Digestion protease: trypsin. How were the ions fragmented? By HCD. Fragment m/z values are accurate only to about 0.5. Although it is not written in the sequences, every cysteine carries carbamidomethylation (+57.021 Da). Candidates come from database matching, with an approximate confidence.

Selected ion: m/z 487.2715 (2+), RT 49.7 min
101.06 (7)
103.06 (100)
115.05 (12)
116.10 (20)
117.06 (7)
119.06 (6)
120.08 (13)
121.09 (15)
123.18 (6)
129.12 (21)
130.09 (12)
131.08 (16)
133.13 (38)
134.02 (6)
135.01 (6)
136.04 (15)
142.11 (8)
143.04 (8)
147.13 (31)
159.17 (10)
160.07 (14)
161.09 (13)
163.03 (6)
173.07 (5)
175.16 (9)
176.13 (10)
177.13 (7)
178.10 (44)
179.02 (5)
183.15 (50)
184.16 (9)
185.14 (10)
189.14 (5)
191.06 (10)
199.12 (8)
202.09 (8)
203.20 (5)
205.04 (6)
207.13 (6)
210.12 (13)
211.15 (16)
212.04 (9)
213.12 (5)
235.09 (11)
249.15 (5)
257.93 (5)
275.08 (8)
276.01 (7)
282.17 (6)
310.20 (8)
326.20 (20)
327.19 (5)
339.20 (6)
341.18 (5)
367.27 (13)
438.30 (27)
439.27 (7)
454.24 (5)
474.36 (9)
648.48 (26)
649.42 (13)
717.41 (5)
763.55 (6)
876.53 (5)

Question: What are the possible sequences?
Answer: PLDPIAGYK
Match confidence: 0.99

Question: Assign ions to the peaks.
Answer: y1 at 147.13, y2 at 310.20, y3 at 367.27, y4 at 438.30, y6 at 648.48, y7 at 763.55, y8 at 876.53, b2 at 211.15, b3 at 326.20, y1-18 at 129.12, a2 at 183.15, Y immonium at 136.04, y4+i at 439.27, y6+i at 649.42